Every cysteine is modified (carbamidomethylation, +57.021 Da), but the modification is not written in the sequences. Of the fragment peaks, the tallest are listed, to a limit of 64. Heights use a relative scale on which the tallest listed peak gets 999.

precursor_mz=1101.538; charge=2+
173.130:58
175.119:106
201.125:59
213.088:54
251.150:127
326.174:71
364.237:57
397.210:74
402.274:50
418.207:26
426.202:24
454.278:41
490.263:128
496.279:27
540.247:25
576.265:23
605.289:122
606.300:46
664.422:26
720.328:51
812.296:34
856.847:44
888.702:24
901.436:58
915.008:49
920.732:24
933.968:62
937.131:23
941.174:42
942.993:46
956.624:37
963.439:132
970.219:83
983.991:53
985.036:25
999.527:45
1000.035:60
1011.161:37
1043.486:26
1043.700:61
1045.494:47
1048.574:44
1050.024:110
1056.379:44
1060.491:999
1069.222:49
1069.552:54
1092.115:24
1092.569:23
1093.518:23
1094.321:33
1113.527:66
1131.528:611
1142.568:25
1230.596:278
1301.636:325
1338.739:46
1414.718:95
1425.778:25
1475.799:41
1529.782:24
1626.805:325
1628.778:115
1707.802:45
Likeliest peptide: SISSSNPDLAVAPGSVDDEVSR
Reliability: strong
Share of listed intensity explained: 65% | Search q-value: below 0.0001 | Protein: Dedicator of cytokinesis protein 6 (DOCK6, Q96HP0) | Protein positions: 880-901 | Protein's organism: Homo sapiens | Measured neutral mass: 2201.061 Da | Order not fixed by the main ion series: S1-I2, S3-N6, P7-D8, G14-D17, E19-S21
Annotated peaks: a2 173.13; y1 175.12; b2 201.13; internal-PD 213.09; internal-PDL 326.17; internal-PDLA 397.21; y4 490.26; internal-PDLAV 496.28; b6 576.27; y5 605.29; b9 901.44; y9 963.44; y10 1060.49; y11-H2O 1113.53; y11 1131.53; b12 1142.57; y12 1230.60; y13 1301.64; y14 1414.72; y16 1626.81

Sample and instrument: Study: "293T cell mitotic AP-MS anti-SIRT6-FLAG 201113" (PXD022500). Source organism: Homo sapiens. The sample: strain: HEK293T; material: cells; treatment: paclitaxel (mitotic arrest); time: mitosis; medium: DMEM with 10% fetal bovine serum; extract: anti-FLAG immunoprecipitation, in-gel digest. Protease: trypsin. The fragmentation method was HCD, and the measurements were made on Q Exactive HF.